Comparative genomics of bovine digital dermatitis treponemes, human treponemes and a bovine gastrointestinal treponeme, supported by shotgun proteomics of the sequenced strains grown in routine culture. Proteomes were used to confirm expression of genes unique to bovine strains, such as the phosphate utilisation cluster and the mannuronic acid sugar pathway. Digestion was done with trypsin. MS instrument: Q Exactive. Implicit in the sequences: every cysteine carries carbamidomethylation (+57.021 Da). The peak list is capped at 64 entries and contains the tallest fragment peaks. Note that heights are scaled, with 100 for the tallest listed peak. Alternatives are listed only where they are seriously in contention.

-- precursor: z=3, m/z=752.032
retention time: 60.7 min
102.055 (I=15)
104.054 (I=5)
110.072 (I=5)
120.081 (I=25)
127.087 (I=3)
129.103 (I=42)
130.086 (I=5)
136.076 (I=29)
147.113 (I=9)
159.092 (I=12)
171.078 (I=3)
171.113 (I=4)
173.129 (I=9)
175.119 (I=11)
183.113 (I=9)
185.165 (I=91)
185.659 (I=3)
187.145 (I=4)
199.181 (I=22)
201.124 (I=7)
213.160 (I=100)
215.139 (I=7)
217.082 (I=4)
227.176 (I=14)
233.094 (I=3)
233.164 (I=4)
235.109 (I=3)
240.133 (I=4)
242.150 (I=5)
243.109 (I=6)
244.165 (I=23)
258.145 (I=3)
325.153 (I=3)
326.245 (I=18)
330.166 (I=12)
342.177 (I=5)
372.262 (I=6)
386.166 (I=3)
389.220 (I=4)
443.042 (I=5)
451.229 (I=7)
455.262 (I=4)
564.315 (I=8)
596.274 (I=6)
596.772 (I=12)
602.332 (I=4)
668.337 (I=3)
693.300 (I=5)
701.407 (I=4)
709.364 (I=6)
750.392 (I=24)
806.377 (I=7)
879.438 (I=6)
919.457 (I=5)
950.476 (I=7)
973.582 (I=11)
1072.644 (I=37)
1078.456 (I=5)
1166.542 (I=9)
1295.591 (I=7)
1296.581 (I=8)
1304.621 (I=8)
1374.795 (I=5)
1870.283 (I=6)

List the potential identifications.
LSELMEQKESEAEWLFER
P(correct): 99%

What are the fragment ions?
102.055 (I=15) imm. E
104.054 (I=5) imm. M
110.072 (I=5) unknown
120.081 (I=25) imm. F
127.087 (I=3) unknown
129.103 (I=42) unknown
130.086 (I=5) unknown
136.076 (I=29) unknown
147.113 (I=9) unknown
159.092 (I=12) imm. W
171.078 (I=3) unknown
171.113 (I=4) unknown
173.129 (I=9) a(2)
175.119 (I=11) y(1)
183.113 (I=9) b(2)-H2O
185.165 (I=91) unknown
185.659 (I=3) unknown
187.145 (I=4) unknown
199.181 (I=22) unknown
201.124 (I=7) b(2)
213.160 (I=100) unknown
215.139 (I=7) unknown
217.082 (I=4) unknown
227.176 (I=14) unknown
233.094 (I=3) unknown
233.164 (I=4) unknown
235.109 (I=3) unknown
240.133 (I=4) unknown
242.150 (I=5) unknown
243.109 (I=6) unknown
244.165 (I=23) unknown
258.145 (I=3) unknown
325.153 (I=3) unknown
326.245 (I=18) unknown
330.166 (I=12) b(3)
342.177 (I=5) unknown
372.262 (I=6) unknown
386.166 (I=3) unknown
389.220 (I=4) unknown
443.042 (I=5) unknown
451.229 (I=7) y(3)
455.262 (I=4) unknown
564.315 (I=8) y(4)
596.274 (I=6) unknown
596.772 (I=12) unknown
602.332 (I=4) unknown
668.337 (I=3) unknown
693.300 (I=5) unknown
701.407 (I=4) unknown
709.364 (I=6) unknown
750.392 (I=24) y(5)
806.377 (I=7) unknown
879.438 (I=6) y(6)
919.457 (I=5) unknown
950.476 (I=7) y(7)
973.582 (I=11) unknown
1072.644 (I=37) unknown
1078.456 (I=5) unknown
1166.542 (I=9) y(9)
1295.591 (I=7) y(10)
1296.581 (I=8) unknown
1304.621 (I=8) unknown
1374.795 (I=5) unknown
1870.283 (I=6) unknown